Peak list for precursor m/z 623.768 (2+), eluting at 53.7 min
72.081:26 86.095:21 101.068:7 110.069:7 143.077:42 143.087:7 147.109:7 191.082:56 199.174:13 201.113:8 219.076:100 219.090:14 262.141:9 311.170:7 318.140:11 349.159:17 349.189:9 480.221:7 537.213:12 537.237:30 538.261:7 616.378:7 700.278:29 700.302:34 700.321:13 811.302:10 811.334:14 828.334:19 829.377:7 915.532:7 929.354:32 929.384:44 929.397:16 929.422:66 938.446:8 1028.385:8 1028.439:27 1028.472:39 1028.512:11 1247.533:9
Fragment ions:
147.11	y1
262.14	y2
349.16	y3
480.22	y4
537.24	y5
700.30	y6
828.33	y7
929.40	y8
1028.47	y9
219.08	b2
318.14	b3
811.33	y7-NH3
191.08	a2
72.08	imm V
101.07	imm Q
Candidates:
  SMVTQYGMSDK - 99%
Modifications: none
Elemental formula: C51H83N13O19S2
Monoisotopic mass: 1245.5370 Da
Backbone bonds with an ion: 9 of 10
Source protein: ATP-dependent zinc metalloprotease FtsH (ftsH, A5VI64)
Taxon: Limosilactobacillus reuteri
Observed mass: 1245.521 Da
Order not fixed by the main ion series: S1-M2

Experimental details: Sample details: organism: Lactobacillus reuteri; strain: ATCC 23272; material: cell pellet; time: 60 h growth; medium: MRS broth, anaerobic. Proteins were digested with trypsin. Instrument = TripleTOF 5600.